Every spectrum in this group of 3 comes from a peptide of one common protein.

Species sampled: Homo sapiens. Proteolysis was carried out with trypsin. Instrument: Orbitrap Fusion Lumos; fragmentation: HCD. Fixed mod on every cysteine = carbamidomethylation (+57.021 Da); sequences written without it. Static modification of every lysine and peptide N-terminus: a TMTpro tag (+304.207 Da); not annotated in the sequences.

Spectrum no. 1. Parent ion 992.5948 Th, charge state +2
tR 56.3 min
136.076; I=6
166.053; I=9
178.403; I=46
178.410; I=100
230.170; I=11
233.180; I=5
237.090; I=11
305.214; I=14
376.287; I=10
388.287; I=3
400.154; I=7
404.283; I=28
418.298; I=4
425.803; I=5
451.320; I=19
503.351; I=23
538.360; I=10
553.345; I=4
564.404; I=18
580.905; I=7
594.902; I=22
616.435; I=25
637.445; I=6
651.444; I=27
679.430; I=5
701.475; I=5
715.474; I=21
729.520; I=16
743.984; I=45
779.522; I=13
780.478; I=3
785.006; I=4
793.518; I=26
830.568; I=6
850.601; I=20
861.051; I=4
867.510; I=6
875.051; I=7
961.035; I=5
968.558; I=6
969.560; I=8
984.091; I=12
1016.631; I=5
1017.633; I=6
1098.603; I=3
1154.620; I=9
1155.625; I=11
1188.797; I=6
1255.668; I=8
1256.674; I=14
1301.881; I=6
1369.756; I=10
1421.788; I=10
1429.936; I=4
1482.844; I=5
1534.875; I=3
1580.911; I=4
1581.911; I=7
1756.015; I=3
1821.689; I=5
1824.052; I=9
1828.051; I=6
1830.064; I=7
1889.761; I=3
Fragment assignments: intact tag (305.214) | a1 (376.287) | b1 (404.283) | y1 (451.320) | b2 (503.351) | y2 (564.404) | b3 (616.435) | y3 (679.430) | b4 (729.520) | y4 (780.478) | b5 (830.568) | y5 (867.510) | y6 (968.558) | b7 (1016.631) | b7+i (1017.633) | y8 (1154.620) | y8+i (1155.625) | y9 (1255.668) | y12 (1580.911) | y12+i (1581.911)
Peptide call: VVLLTGETSTDLK (99%)

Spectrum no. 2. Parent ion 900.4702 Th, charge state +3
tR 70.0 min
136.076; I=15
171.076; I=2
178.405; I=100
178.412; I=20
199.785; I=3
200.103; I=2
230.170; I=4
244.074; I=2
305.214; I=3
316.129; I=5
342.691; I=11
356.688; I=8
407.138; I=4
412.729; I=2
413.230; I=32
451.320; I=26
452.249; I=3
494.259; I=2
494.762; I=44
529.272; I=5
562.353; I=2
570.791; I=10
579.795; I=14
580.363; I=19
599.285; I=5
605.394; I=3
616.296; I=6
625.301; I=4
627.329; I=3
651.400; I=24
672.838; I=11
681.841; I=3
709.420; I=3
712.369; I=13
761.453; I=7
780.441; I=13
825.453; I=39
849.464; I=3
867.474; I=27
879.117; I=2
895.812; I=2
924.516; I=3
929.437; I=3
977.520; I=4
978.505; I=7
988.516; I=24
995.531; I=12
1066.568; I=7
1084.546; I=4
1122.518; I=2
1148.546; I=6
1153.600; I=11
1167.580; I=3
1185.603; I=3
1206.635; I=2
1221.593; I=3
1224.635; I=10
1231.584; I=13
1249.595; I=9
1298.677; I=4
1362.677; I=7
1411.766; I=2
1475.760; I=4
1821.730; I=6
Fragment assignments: imm Y (136.076) | internal AQ (200.103) | intact tag (305.214) | y1 (451.320) | b1 (452.249) | y2-H2O (562.353) | y2 (580.363) | b2 (599.285) | y3 (651.400) | b3 (712.369) | b4-CH4SO (761.453) | y4 (780.441) | b4 (825.453) | y5-H2O (849.464) | y5 (867.474) | b5-CH4SO (924.516) | y6-H2O (977.520) | y6-NH3 (978.505) | b5 (988.516) | y6 (995.531) | y7 (1066.568) | b6-CH4SO (1084.546) | b6 (1148.546) | y8 (1153.600) | b7-CH4SO (1185.603) | y9-H2O (1206.635) | a7 (1221.593) | y9 (1224.635) | b7-H2O (1231.584) | b7 (1249.595) | b8-CH4SO (1298.677) | b8 (1362.677) | b9-CH4SO (1411.766) | b9 (1475.760)
Peptide call: M(+15.99)M(+15.99)ILYCTLLASAQSEAEK (99%)

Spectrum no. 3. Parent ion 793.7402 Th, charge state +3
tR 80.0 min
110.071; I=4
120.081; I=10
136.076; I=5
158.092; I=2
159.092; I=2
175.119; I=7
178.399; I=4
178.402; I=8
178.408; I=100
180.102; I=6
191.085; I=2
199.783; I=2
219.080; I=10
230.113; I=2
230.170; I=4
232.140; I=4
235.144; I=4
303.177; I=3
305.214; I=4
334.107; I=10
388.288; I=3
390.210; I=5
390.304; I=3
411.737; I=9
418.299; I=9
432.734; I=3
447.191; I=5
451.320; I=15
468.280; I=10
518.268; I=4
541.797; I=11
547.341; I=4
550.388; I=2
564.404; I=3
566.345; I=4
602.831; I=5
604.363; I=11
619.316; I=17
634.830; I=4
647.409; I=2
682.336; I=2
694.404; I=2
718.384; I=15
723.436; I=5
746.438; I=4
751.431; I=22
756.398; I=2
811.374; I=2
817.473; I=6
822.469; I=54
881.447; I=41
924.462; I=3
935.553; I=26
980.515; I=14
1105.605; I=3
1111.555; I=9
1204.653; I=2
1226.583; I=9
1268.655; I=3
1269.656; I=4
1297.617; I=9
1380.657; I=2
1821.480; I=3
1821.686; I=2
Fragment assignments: imm F (120.081) | imm Y (136.076) | y1-NH3 (158.092) | y1 (175.119) | internal M(+15.99)A-CO (191.085) | internal M(+15.99)A (219.080) | internal TQ (230.113) | y2 (232.140) | y3 (303.177) | intact tag (305.214) | internal M(+15.99)AD (334.107) | y4 (390.210) | a1 (390.304) | b1 (418.299) | internal LM(+15.99)AD (447.191) | y5 (518.268) | b2 (547.341) | b3 (604.363) | y6 (619.316) | y7 (718.384) | a4 (723.436) | b4 (751.431) | b5 (822.469) | y8 (881.447) | b6 (935.553) | y9 (980.515) | y10 (1111.555) | b9-CH4SO (1204.653) | y11 (1226.583) | b9 (1268.655) | b9+i (1269.656) | y12 (1297.617) | y13-CH4SO (1380.657)
Peptide call: LEGFALM(+15.99)ADMVYVTQSAGR (99%)

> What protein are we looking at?
U5 small nuclear ribonucleoprotein 200 kDa helicase (SNRNP200, O75643).